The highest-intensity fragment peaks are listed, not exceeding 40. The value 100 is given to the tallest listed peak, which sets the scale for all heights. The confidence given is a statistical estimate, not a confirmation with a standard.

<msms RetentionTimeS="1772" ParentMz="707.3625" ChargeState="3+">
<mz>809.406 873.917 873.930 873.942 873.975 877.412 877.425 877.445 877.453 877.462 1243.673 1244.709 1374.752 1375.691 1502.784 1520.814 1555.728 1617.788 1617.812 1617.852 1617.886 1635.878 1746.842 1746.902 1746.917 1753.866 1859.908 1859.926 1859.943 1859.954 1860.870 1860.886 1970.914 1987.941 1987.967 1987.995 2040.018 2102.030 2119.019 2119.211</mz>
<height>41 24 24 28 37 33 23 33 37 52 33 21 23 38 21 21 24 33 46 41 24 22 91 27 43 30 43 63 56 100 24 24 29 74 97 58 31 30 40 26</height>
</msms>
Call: LESLYRDIRDIQDENQL [fairly high]
Calculated mass: 2119.0546 Da
Share of listed intensity explained: 28%
Cleavages seen: 6 of 16
Taxon: Homo sapiens
Precursor neutral mass: 2119.066 Da
Identified fragments: 809.406 -> b13++, 873.942 -> b14++, 877.445 -> b7, 1243.673 -> b10-H2O, 1374.752 -> b11, 1502.784 -> b12, 1617.812 -> b13, 1746.842 -> b14, 1859.926 -> y15-H2O, 1860.886 -> b15, 1970.914 -> b16-H2O

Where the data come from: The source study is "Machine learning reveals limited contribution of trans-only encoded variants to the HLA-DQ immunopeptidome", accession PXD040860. Sample: Homo sapiens. Recorded for this sample: run type: fraction series; strain: IHW09063; material: HLA-homozygous B lymphoblastoid cells; medium: RPMI with 15% fetal bovine serum and sodium pyruvate; extract: HLA-DQ-bound peptides (SPVL3 antibody affinity eluate); fraction: RP-HPLC fraction 23. The experiment did not involve protease digestion of the sample. The data come from TripleTOF 5600.